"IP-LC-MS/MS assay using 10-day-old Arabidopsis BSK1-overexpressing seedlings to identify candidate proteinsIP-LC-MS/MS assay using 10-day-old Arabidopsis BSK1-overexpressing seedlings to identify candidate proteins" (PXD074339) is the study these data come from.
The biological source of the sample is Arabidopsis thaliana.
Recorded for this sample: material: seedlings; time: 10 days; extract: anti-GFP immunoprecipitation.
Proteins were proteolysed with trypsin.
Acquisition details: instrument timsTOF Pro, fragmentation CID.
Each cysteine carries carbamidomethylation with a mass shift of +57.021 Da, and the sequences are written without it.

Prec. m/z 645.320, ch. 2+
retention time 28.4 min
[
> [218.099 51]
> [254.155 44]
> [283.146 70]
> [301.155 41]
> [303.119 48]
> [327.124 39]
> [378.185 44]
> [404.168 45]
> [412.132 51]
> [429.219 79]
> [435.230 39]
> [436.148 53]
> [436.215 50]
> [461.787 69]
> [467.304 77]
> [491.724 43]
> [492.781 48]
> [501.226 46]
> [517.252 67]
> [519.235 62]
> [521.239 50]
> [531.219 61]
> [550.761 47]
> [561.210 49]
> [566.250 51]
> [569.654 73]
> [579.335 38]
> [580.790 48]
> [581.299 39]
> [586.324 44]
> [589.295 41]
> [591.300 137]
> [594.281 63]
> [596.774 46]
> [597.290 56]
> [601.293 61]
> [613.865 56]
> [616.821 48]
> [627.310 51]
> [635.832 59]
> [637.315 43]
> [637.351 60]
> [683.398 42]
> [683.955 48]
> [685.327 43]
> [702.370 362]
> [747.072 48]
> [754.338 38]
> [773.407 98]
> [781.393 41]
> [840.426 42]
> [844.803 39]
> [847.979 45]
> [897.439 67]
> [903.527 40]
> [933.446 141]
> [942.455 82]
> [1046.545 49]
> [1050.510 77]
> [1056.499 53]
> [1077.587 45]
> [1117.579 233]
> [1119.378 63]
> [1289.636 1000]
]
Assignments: 702.370 = y6, 773.407 = y7, 933.446 = y8, 1117.579 = y10, 517.252 = b5
Suggested sequence: TAALCAPACLNK [fairly high, 90%]
Intensity explained: 18%; Bonds covered: 4 of 11